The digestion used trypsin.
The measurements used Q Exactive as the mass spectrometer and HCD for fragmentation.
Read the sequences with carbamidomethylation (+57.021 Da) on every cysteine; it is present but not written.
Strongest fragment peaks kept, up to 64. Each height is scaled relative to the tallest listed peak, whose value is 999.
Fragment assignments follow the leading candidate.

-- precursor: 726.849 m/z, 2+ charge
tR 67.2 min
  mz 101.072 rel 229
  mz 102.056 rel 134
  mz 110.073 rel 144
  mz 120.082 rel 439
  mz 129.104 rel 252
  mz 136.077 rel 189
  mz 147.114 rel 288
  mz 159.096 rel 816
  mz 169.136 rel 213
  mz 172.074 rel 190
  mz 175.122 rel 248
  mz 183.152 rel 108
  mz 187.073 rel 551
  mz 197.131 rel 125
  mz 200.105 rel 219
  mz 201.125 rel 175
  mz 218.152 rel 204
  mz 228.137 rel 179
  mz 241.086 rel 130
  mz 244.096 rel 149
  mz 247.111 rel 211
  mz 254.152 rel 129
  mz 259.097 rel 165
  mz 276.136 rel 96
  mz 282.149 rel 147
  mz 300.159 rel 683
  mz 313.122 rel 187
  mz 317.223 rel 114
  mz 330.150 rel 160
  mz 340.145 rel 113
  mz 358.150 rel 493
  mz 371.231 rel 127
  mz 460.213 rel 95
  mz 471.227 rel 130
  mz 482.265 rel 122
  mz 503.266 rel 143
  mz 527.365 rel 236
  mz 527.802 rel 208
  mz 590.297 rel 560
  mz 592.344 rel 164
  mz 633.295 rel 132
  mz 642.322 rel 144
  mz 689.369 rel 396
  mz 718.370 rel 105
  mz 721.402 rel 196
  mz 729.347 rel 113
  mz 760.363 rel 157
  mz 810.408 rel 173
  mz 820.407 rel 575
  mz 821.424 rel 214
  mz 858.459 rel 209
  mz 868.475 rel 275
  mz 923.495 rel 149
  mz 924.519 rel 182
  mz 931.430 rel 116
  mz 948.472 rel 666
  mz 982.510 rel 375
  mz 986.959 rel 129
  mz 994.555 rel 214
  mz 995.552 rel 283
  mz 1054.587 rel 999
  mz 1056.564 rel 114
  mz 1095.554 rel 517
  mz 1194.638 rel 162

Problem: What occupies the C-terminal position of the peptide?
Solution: That is arginine (R).

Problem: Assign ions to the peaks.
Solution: y(1)+ +R at 175.122, y(4)+ +AQE at 503.266, y(5)+ +S at 590.297, y(6)+ +V at 689.369, y(7)+ +M at 820.407, y(8)+ +Q at 948.472, b(2)+ +GN at 172.074, b(3)-H2O+ at 340.145, Q immonium at 101.072, E immonium at 102.056, F immonium at 120.082, W immonium at 159.096

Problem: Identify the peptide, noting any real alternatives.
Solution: GNWFQMVSAQER
Conf.: 0.99